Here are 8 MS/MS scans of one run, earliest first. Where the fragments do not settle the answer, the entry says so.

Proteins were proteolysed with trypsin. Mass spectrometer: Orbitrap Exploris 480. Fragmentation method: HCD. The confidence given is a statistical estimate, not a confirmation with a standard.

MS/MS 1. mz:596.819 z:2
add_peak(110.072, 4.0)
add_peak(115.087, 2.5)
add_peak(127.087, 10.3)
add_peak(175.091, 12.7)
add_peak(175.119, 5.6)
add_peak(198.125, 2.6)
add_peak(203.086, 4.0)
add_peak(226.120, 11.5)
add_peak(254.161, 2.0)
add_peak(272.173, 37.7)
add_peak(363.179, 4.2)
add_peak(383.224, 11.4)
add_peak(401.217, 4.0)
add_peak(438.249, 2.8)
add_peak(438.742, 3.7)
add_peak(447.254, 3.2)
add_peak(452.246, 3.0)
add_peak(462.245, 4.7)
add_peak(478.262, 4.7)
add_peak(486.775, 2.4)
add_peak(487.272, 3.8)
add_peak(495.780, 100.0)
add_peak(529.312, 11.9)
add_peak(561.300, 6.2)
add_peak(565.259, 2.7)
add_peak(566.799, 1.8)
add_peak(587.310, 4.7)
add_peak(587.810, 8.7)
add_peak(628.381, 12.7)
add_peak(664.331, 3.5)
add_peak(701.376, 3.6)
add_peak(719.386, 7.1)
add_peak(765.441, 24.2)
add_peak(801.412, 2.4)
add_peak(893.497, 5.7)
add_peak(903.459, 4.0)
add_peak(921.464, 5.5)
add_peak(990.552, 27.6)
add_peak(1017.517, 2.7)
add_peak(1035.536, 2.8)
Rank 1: AMPQHVKEPR (almost certain, 99%)
Calculated monoisotopic mass: 1191.6183 Da; Residues whose order the peaks leave open: none
Fragment ions: imm. H at 110.07, a2 at 175.09, y1 at 175.12, internal PQ-CO at 198.13, b2 at 203.09, internal PQ at 226.12, y2-H2O at 254.16, y2 at 272.17, internal PQH at 363.18, y6(2+) at 383.22, y3 at 401.22, y7-H2O(2+) at 438.25, y7-NH3(2+) at 438.74, y7(2+) at 447.25, internal PQHV at 462.25, y8-H2O(2+) at 486.78, y8(2+) at 495.78, y4 at 529.31, y9(2+) at 561.30, b5 at 565.26, prec-H2O(2+) at 587.81, y5 at 628.38, b6 at 664.33, internal PQHVKE at 719.39, y6 at 765.44, y7 at 893.50, b8-H2O at 903.46, b8 at 921.46, y8 at 990.55

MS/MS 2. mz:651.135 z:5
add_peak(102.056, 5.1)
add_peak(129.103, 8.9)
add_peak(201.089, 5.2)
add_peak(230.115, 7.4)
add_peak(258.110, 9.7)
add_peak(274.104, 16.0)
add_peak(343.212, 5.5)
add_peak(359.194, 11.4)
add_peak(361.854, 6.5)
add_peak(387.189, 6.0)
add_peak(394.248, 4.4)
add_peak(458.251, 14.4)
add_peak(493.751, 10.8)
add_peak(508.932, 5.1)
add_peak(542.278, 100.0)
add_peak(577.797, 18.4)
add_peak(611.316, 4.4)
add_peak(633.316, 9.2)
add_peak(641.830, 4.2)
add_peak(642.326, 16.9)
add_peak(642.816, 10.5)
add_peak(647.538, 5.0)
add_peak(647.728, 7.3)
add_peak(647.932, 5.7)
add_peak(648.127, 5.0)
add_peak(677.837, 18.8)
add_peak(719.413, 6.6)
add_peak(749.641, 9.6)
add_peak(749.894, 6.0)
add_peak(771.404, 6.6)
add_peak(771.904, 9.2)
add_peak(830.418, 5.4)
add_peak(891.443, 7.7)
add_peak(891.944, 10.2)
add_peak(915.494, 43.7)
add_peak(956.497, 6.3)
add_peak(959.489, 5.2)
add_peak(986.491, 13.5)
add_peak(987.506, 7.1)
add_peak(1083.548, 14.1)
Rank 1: QEPPAKPVEPEKPDAANVAEAPPSDESKPAR (highly likely, 90%)
Calculated monoisotopic mass: 3250.6106 Da; Residues whose order the peaks leave open: Q1-E2, P3-D14, A15-V18, A19-E20, P23-K28, P29-R31
Fragment ions: imm. E at 102.06, internal AE at 201.09, a2 at 230.12, b2 at 258.11, y3 at 343.21, y10(3+) at 361.85, internal PPAK at 394.25, y9(2+) at 493.75, y10(2+) at 542.28, y11(2+) at 577.80, y12-H2O(2+) at 633.32, prec-H2O(5+) at 647.54, prec-NH3(5+) at 647.73, prec-NH3(5+) iso1 at 647.93, prec-NH3(5+) iso2 at 648.13, y13(2+) at 677.84, b14(2+) at 771.90, b17-NH3(2+) at 891.44, b17-NH3(2+) iso1 at 891.94, b9-NH3 at 959.49, y9 at 986.49, y10 at 1083.55

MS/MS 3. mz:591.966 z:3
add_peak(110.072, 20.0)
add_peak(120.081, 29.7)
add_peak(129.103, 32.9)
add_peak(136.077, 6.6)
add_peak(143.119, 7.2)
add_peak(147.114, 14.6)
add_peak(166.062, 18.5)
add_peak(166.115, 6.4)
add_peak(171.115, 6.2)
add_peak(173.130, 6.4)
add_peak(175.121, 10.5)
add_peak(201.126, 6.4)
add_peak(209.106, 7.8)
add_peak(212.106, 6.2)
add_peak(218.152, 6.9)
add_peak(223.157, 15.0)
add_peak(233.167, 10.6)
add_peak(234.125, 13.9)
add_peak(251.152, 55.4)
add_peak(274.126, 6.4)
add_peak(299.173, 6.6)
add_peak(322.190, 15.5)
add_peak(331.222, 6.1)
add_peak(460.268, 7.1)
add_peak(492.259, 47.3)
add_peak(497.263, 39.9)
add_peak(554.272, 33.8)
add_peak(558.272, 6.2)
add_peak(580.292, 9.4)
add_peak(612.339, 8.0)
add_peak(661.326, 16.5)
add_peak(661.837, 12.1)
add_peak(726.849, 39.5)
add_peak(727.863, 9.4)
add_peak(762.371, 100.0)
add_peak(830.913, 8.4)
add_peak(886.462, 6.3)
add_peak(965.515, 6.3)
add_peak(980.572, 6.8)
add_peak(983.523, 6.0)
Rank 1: LHAMAAADGFLTDERR (highly likely, 90%)
Calculated monoisotopic mass: 1772.8628 Da; Residues whose order the peaks leave open: A5-D8, G9-D13
Fragment ions: imm. H at 110.07, imm. F at 120.08, y2(2+) at 166.12, y1 at 175.12, internal HA at 209.11, a2 at 223.16, b2 at 251.15, internal AMA at 274.13, b3 at 322.19, y2 at 331.22, y3 at 460.27, y8(2+) at 497.26, y15(3+) at 554.27, y4-NH3 at 558.27, y12(2+) at 661.33, y13(2+) at 726.85, y14(2+) at 762.37

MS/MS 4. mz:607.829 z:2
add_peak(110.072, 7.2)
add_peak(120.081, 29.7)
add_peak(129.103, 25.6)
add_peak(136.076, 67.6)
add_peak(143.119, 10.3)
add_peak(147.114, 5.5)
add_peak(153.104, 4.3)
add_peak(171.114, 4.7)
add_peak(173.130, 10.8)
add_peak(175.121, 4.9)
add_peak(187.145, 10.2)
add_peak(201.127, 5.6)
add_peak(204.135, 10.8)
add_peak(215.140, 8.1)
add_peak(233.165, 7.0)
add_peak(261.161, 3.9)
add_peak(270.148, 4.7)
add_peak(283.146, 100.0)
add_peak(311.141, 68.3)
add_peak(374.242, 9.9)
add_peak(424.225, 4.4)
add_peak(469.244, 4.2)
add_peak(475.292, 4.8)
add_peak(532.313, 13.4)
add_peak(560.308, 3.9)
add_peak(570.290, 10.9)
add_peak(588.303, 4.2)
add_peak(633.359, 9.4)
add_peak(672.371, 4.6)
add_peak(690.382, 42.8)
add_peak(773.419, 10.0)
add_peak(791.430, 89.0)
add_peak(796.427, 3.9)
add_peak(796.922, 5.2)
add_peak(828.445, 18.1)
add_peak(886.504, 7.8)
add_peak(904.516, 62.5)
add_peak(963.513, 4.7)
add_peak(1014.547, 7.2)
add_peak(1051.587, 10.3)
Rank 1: YFITGTGTGIGK (almost certain, 99%)
Calculated monoisotopic mass: 1213.6343 Da; Residues whose order the peaks leave open: G9-I10
Fragment ions: imm. F at 120.08, y1-H2O at 129.10, imm. Y at 136.08, internal GI-CO at 143.12, y1 at 147.11, internal GI at 171.11, internal IT-CO at 187.15, y2 at 204.14, internal IT at 215.14, internal FI-CO at 233.17, internal FI at 261.16, a2 at 283.15, b2 at 311.14, y4 at 374.24, b3 at 424.23, y5 at 475.29, y6 at 532.31, y7 at 633.36, y8-H2O at 672.37, y8 at 690.38, y9-H2O at 773.42, y9 at 791.43, y10-H2O at 886.50, y10 at 904.52, y11 at 1051.59

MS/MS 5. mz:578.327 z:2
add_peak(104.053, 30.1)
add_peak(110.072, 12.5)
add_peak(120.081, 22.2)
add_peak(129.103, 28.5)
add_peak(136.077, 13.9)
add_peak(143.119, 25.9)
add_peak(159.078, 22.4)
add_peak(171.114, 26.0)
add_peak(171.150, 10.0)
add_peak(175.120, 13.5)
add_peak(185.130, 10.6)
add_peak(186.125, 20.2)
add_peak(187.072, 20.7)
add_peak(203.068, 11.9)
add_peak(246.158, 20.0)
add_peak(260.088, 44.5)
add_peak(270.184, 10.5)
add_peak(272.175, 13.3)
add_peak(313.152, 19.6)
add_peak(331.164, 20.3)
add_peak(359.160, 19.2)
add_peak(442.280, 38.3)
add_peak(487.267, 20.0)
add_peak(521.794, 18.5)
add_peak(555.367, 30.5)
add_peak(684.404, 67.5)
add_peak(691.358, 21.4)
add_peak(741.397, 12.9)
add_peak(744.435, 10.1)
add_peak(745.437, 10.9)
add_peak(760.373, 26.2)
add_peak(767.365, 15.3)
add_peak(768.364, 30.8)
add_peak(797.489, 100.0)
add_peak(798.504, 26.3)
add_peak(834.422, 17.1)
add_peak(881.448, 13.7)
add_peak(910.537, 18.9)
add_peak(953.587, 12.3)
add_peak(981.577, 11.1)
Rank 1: SDGVIELPIGR (almost certain, 99%)
Calculated monoisotopic mass: 1154.6295 Da; Residues whose order the peaks leave open: S1-D2, P8-G10
Fragment ions: y1 at 175.12, b2 at 203.07, b3 at 260.09, internal GVI at 270.18, a4 at 331.16, b4 at 359.16, y4 at 442.28, y5 at 555.37, y6 at 684.40, y7 at 797.49, y9 at 953.59

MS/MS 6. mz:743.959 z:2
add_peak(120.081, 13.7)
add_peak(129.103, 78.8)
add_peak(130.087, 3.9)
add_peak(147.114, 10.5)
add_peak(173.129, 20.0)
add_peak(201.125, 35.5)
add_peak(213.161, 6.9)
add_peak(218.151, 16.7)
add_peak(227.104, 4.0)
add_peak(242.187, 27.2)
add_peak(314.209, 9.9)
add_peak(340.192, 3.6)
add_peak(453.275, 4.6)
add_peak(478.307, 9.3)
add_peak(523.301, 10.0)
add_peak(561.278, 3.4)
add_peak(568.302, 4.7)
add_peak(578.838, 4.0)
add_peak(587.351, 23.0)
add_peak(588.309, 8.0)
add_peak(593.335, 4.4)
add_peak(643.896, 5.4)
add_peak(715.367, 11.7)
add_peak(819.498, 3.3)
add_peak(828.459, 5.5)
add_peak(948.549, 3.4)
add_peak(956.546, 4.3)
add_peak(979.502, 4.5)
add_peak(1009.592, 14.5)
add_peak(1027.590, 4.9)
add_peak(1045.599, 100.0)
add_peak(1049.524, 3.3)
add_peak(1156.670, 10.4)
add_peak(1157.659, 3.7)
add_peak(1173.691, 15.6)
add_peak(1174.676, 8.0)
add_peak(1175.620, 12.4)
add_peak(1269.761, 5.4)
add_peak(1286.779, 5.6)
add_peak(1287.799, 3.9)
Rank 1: SIIKPELIDFIAK (highly likely, 90%)
Calculated monoisotopic mass: 1485.8807 Da; Residues whose order the peaks leave open: S1-I2
Fragment ions: imm. F at 120.08, y1-H2O at 129.10, y1-NH3 at 130.09, y1 at 147.11, a2 at 173.13, b2 at 201.13, y2 at 218.15, internal PE at 227.10, internal IK at 242.19, b3 at 314.21, internal PEL at 340.19, internal PELI at 453.28, y4 at 478.31, y9(2+) at 523.30, internal PELID at 568.30, b10(2+) at 578.84, y10(2+) at 587.35, y5 at 593.34, y11(2+) at 643.90, internal PELIDF at 715.37, y7 at 819.50, y8 at 948.55, b9 at 1009.59, y9-H2O at 1027.59, y9 at 1045.60, b10 at 1156.67, y10 at 1173.69, b11 at 1269.76, y11 at 1286.78

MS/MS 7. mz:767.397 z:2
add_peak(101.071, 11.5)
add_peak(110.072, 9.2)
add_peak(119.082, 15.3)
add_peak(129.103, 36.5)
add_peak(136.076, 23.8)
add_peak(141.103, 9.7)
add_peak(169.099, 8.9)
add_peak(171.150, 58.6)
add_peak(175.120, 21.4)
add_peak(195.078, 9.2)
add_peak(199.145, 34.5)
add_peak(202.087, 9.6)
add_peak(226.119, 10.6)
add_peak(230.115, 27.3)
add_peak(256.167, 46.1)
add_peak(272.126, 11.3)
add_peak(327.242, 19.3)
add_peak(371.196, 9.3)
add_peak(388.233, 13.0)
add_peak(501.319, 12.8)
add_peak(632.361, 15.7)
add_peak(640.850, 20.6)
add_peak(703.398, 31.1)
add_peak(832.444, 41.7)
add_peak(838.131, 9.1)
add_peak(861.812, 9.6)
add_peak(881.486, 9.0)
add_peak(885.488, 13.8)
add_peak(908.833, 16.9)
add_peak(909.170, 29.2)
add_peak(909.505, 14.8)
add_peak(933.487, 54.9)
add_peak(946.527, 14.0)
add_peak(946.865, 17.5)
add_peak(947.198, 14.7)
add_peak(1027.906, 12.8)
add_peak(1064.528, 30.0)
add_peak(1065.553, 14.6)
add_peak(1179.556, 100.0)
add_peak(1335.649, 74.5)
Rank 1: VVGVDMTEAMLAAAR (almost certain, 99%)
Calculated monoisotopic mass: 1532.7691 Da; Residues whose order the peaks leave open: none
Fragment ions: a2 at 171.15, y1 at 175.12, b2 at 199.15, b3 at 256.17, internal GVD at 272.13, internal VGVD at 371.20, y4 at 388.23, y5 at 501.32, y6 at 632.36, y7 at 703.40, y8 at 832.44, y9 at 933.49, y10 at 1064.53, y11 at 1179.56, y13 at 1335.65

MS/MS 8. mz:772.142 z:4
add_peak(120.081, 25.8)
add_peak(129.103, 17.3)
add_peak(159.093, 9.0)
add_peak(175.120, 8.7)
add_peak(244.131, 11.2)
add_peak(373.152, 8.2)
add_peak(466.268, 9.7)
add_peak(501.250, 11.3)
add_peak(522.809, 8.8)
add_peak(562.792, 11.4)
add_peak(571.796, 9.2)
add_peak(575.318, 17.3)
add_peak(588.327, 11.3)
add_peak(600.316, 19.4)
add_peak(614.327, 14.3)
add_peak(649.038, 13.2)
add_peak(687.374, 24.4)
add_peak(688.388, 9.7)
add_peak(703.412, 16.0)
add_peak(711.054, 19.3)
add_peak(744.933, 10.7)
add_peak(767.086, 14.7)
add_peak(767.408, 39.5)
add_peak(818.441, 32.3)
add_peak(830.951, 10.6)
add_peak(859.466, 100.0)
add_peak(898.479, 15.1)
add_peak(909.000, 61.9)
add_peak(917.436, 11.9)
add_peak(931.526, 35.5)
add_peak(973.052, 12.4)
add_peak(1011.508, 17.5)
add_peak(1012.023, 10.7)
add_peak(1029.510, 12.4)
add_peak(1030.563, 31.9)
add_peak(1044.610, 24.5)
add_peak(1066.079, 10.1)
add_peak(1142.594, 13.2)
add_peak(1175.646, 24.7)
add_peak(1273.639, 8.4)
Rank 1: ANHLYGNFFPEPQAMLTPDSKLPGLDGR (about even, 60%)
Fragment ions: imm. F at 120.08, y1 at 175.12, y6 at 614.33, y17(2+) at 898.48, b8 at 917.44, y19(2+) at 1011.51
Further peaks fit a co-eluting peptide: WADKVGGDISIMLLDKASLER, charge 3, m/z 773.08; its peaks: b3 at 373.15, b4 at 501.25, y5 at 575.32, b5 at 600.32, y6 at 703.41, y7 at 818.44, y8 at 931.53, b10 at 1029.51, y9 at 1044.61, b11 at 1142.59, b12 at 1273.64